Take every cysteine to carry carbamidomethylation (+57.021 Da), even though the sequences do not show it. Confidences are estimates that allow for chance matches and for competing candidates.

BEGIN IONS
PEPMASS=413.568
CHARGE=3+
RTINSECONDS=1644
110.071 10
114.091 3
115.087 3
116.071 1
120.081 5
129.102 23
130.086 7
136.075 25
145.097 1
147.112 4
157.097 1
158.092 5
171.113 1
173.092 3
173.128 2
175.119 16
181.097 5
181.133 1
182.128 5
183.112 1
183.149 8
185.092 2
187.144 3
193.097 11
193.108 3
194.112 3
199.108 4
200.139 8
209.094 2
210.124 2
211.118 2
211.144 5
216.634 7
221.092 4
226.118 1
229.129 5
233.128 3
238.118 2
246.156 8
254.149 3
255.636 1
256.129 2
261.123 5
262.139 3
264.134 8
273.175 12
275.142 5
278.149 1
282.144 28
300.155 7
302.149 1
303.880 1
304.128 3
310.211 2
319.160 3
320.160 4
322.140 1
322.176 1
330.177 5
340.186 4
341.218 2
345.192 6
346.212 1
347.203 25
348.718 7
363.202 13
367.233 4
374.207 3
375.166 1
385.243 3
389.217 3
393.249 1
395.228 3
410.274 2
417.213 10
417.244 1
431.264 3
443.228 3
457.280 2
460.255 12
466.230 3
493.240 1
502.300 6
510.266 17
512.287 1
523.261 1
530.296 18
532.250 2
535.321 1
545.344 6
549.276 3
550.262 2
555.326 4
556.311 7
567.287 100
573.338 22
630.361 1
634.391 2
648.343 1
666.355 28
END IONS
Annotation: 175.119 -> y1; 246.156 -> y2; 347.203 -> y3; 510.266 -> y4; 255.636 -> y4 2+; 567.287 -> y5; 666.355 -> y6; 200.139 -> b2; 363.202 -> b3; 460.255 -> b4; 573.338 -> b5; 158.092 -> y1-NH3; 229.129 -> y2-NH3; 330.177 -> y3-NH3; 493.240 -> y4-NH3; 549.276 -> y5-H2O; 550.262 -> y5-NH3; 275.142 -> y5-H2O 2+; 648.343 -> y6-H2O; 182.128 -> b2-H2O; 183.112 -> b2-NH3; 345.192 -> b3-H2O; 443.228 -> b4-NH3; 555.326 -> b5-H2O; 556.311 -> b5-NH3; 545.344 -> a5; 129.102 -> internal-VG-CO; 145.097 -> internal-TA-CO; 157.097 -> internal-VG; 173.092 -> internal-TA; 183.149 -> internal-PI-CO; 193.097 -> internal-GY-CO; 211.144 -> internal-PI; 221.092 -> internal-GY; 233.128 -> internal-YP-CO; 261.123 -> internal-YP; 304.128 -> internal-GYT-H2O; 310.211 -> internal-PIV; 320.160 -> internal-VGY; 322.140 -> internal-GYT; 367.233 -> internal-PIVG; 374.207 -> internal-YPI; 389.217 -> internal-KYP; 502.300 -> internal-KYPI; 530.296 -> internal-PIVGY; 136.075 -> immonium Y
Plausible peptides:
* AKYPIVGYTAR | 0.98
Modifications: none | Explained intensity: 69% | Bond coverage: 9 of 10 | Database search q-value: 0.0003 | From protein: Neudesin (NENF, Q9UMX5) | Protein positions: 135-145 | Protein's organism: Homo sapiens

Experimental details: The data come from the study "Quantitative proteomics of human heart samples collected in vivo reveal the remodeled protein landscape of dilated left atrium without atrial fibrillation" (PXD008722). Source organism: Homo sapiens. The sample: material: right atrium biopsy; clinical group: mitral valve regurgitation; fraction: 1. Protein cleavage by trypsin. Precursors were fragmented using HCD; instrument: Q Exactive.